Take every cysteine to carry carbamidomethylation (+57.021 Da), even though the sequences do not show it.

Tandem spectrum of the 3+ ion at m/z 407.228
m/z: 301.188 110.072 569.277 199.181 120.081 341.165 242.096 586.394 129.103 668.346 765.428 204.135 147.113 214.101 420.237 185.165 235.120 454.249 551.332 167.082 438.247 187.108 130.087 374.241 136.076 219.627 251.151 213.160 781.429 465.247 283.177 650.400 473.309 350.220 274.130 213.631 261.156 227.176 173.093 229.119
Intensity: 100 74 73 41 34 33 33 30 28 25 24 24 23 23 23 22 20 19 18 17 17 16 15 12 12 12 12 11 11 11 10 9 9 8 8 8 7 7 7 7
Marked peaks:
* 147.113 = y1 +K
* 204.135 = y2 +G
* 438.247 = y4 +PH
* 219.627 = y4^2
* 551.332 = y5 +I
* 650.400 = y6 +V
* 129.103 = y1-H2O
* 130.087 = y1-NH3
* 187.108 = y2-NH3
* 420.237 = y4-H2O
* 110.072 = imm H
Call: (-17.03)-QLHHAVIPHGK - strong; alternatively (-17.03)-QLHHAVIHPGK - very weak
Formula: C56H86N18O13 | Calculated mass: 1218.6622 Da | Share of listed intensity explained: 29% | Backbone bonds with an ion: 5 of 10 | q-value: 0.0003 | Organism: Mus musculus | Measured neutral mass: 1218.662 Da

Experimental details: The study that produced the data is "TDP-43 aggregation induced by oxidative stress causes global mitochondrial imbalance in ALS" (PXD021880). The sample was taken from Mus musculus. Protease used: trypsin. What were the spectra measured on? Q Exactive HF. Peaks come from MaxQuant's processed lists, in which most multiply charged fragments are given as 1+.